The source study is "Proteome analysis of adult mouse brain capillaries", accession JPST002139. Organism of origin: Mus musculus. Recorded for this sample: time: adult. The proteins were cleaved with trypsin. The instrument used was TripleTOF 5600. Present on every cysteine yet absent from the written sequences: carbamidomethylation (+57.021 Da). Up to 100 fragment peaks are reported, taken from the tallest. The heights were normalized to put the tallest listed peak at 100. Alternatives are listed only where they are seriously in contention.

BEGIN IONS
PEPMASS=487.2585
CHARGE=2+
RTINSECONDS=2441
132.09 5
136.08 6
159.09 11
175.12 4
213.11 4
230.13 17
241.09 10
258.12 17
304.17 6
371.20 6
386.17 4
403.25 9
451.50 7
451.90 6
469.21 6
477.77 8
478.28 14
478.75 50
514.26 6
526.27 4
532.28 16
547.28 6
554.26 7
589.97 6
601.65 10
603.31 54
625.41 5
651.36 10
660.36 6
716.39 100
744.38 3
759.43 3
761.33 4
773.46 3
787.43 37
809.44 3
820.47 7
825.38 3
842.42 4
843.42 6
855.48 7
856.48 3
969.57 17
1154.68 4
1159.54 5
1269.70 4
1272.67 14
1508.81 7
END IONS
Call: WALAEVER
Posterior probability: 99%
Modifications: none; Elemental formula: C44H68N12O13; Monoisotopic mass: 972.5029 Da; Error: -0.4 ppm; Order not fixed by the main ion series: E5-V6
Peak identities:
y6: 716.39
y5: 603.31
prec-NH3(2+): 478.75
y7: 787.43
b2: 258.12
a2: 230.13
y4: 532.28
imm(W): 159.09
y2: 304.17
b3: 371.20
y4-H2O: 514.26
y1: 175.12